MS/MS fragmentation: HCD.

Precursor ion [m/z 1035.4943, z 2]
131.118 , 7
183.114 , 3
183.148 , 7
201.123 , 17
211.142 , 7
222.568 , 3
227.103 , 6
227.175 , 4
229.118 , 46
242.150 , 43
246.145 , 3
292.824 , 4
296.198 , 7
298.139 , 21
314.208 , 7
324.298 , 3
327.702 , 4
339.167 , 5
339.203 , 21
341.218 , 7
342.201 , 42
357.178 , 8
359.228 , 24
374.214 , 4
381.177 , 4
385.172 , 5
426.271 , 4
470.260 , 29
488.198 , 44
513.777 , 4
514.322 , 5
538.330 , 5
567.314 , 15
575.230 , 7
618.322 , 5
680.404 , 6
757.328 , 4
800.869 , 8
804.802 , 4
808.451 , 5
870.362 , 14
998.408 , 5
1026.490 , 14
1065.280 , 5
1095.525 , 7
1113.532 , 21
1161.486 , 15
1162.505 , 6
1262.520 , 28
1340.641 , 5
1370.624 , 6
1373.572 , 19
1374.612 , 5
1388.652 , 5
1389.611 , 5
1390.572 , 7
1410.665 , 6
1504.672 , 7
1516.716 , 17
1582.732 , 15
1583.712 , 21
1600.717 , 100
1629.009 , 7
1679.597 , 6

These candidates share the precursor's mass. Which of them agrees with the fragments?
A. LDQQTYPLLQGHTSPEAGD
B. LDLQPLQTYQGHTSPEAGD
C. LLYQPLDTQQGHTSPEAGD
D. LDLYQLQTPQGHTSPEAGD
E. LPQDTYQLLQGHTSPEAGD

The answer is B. Matched b and y ions per candidate: 6 for A, 15 for B, 5 for C, 6 for D and 6 for E.

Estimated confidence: near certain
Fragment annotation: y5 at 488.198, y6 at 575.230, y9 at 870.362, y10 at 998.408, y11 at 1161.486, y12 at 1262.520, y13 at 1390.572, y15 at 1600.717, y15++ at 800.869, b2 at 229.118, b3 at 342.201, b4 at 470.260, b5 at 567.314, b6 at 680.404, b7 at 808.451, y13-NH3 at 1373.572, y15-H2O at 1582.732, y15-NH3 at 1583.712, a2 at 201.123, a3 at 314.208, prec-H2O++ at 1026.490, PL-CO internal at 183.148, PL internal at 211.142, PE internal at 227.103, LQ internal at 242.150, PEA internal at 298.139, LQP internal at 339.203, DLQ internal at 357.178, SPEA internal at 385.172